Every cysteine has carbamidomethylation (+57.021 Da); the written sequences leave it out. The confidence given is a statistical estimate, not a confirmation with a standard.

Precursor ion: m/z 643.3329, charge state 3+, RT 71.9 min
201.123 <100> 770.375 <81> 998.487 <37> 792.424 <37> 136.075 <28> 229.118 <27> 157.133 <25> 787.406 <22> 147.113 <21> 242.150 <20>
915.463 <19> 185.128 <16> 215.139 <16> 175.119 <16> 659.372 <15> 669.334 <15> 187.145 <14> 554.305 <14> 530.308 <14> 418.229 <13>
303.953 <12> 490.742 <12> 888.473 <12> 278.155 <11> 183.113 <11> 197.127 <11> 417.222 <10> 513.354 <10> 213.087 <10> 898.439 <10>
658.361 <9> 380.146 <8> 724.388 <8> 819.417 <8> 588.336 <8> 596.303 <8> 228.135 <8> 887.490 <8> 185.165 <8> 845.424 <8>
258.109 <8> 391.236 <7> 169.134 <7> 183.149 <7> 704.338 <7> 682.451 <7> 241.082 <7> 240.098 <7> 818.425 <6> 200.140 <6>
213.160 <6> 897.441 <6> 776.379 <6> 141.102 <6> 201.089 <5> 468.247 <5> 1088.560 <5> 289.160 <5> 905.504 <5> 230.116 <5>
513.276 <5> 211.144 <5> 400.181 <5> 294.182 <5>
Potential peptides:
- IQIQWDEVQEQLQNR via the M+1 peak (highly likely)
Mods: none
Elemental formula: C83H131N25O28
Calculated mass: 1925.9595 Da
Matched intensity: 24%
Precursor neutral mass: 1926.977 Da (M+1 peak)
Residues the ladder does not order: I1-Q2, I3-V8
Ions assigned:
* 770.375 = y6-NH3
* 787.406 = y6
* 242.150 = b2
* 915.463 = y7
* 175.119 = y1
* 530.308 = y4
* 417.222 = y3
* 898.439 = y7-NH3
* 658.361 = y5
* 289.160 = y2
* 513.276 = y4-NH3

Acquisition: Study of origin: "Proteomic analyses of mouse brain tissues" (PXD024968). Organism: Mus musculus. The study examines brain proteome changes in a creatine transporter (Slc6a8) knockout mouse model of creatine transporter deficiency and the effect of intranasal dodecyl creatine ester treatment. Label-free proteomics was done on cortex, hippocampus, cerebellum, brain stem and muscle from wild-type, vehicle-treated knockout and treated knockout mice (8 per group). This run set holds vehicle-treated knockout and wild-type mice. Protein digestion was performed with trypsin. Acquired on Q Exactive HF with HCD.